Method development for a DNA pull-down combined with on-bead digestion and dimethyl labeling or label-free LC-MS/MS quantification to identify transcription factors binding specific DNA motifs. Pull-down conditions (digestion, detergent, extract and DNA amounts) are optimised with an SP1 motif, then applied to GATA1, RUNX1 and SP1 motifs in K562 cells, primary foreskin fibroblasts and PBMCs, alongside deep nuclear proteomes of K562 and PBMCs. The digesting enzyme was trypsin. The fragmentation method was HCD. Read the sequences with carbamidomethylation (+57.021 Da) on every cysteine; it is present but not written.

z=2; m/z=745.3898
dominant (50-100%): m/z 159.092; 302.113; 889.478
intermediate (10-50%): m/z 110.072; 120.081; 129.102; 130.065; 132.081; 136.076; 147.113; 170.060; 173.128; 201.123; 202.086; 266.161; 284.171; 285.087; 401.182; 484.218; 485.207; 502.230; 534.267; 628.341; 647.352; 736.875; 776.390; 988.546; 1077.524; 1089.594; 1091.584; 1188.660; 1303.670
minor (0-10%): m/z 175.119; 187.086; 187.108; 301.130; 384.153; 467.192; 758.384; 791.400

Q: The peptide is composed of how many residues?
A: A total of 12 residues.

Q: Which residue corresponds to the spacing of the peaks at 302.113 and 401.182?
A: The residue mass of valine (V) is 99.068, which matches the gap of 99.069.

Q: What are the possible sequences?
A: WDVTVLELSYHK - near certain, 99%

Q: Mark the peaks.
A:
147.11 y(1) +K
284.17 y(2) +H
534.27 y(4) +SY
647.35 y(5) +L
776.39 y(6) +E
889.48 y(7) +L
988.55 y(8) +V
1089.59 y(9) +T
1188.66 y(10) +V
302.11 b(2) +WD
401.18 b(3) +V
502.23 b(4) +T
129.10 y(1)-18
266.16 y(2)-18
758.38 y(6)-18
484.22 b(4)-18
736.88 precursor-17^2
173.13 int(VT-28)
201.12 int(VT)
301.13 int(YH)
110.07 imm H
136.08 imm Y
159.09 imm W

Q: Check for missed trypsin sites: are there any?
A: No.

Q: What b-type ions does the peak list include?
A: b2, b3 and b4.